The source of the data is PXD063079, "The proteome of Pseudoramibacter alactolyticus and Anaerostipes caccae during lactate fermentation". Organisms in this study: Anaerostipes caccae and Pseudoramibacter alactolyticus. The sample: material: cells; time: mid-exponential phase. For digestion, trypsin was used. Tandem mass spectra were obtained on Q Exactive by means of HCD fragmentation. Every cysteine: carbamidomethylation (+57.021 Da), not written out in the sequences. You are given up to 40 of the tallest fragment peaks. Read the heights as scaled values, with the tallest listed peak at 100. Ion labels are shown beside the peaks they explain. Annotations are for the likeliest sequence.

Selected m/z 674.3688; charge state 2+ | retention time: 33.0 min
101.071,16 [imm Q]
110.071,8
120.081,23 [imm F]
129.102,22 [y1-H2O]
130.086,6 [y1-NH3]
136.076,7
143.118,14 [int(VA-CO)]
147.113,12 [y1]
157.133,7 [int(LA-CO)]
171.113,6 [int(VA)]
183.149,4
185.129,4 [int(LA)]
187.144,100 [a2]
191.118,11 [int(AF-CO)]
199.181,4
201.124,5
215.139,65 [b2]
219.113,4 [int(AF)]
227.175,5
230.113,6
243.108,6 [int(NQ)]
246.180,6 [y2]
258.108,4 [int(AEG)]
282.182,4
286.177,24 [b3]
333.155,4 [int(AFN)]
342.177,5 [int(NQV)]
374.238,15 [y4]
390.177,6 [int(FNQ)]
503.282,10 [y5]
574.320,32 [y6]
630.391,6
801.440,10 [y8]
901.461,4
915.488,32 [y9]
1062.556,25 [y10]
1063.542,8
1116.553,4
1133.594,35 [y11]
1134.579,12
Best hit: TLAFNQVAEGAVK
Match confidence: firm
Precursor mass error: +2.7 ppm | Bond coverage: 9 of 12 | Protein match: Fructose-6-phosphate aldolase (ANACAC_02723, B0MGK5) | Protein's organism: Anaerostipes caccae